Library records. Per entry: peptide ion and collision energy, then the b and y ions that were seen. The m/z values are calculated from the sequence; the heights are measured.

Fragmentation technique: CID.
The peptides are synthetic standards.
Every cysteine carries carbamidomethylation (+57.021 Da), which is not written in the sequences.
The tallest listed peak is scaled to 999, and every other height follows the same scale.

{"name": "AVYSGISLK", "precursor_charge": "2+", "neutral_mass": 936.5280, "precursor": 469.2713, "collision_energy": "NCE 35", "mass_to_charge": [791.430, 767.430, 678.346, 604.366, 591.314, 517.334, 460.313, 433.753, 421.208, 384.219, 347.229, 334.176, 260.197, 171.113, 147.113], "rel_int": [10, 999, 10, 170, 50, 100, 250, 30, 60, 230, 60, 60, 10, 220, 10], "label": ["b8", "y7", "b7", "y6", "b6", "y5", "y4", "y8(2+)", "b4", "y7(2+)", "y3", "b3", "y2", "b2", "y1"]}

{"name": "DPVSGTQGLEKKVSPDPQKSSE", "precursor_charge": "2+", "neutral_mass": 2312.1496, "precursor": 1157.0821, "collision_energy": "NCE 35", "mass_to_charge": [1638.833, 1628.849, 1523.806, 1458.743, 1426.754, 1339.722, 1329.701, 1240.653, 1201.606, 1112.558, 1099.569, 1083.556, 1073.511, 1051.042, 1001.508, 996.523, 984.463, 974.443, 957.992, 929.481, 887.411, 855.421, 675.331, 450.219], "rel_int": [230, 30, 140, 20, 40, 50, 60, 30, 40, 10, 999, 30, 30, 50, 90, 30, 30, 90, 20, 10, 40, 10, 290, 30], "label": ["b16", "y15", "b15", "y13", "b14", "b13", "y12", "b12", "y11", "b11", "y21(2+)", "b21(2+)", "y10", "y20(2+)", "y19(2+)", "b19(2+)", "b10", "y9", "y18(2+)", "y17(2+)", "y8", "b9", "y6", "y4"]}

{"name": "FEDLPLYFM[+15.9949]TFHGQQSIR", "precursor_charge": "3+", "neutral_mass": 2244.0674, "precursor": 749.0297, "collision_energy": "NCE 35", "mass_to_charge": [1049.507, 984.985, 927.472, 870.930, 822.404, 765.862, 684.330, 505.229, 392.145, 277.118], "rel_int": [30, 490, 70, 999, 30, 40, 30, 50, 110, 40], "label": ["y17(2+)", "y16(2+)", "y15(2+)", "y14(2+)", "y13(2+)", "y12(2+)", "y11(2+)", "b4", "b3", "b2"]}

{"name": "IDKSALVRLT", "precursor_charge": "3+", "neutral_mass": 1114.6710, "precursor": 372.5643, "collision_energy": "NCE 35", "mass_to_charge": [759.472, 628.366, 601.403, 515.282, 501.801, 498.814, 488.319, 444.245, 442.272, 389.251, 364.221, 357.213, 336.724, 314.687, 301.205, 258.145, 244.663, 233.150, 229.118, 120.066], "rel_int": [20, 50, 40, 90, 999, 70, 380, 110, 80, 150, 30, 30, 20, 140, 390, 20, 80, 20, 30, 10], "label": ["y7", "b6", "y5", "b5", "y9(2+)", "b9(2+)", "y4", "b4", "b8(2+)", "y3", "b7(2+)", "b3", "y6(2+)", "b6(2+)", "y5(2+)", "b5(2+)", "y4(2+)", "y2", "b2", "y1"]}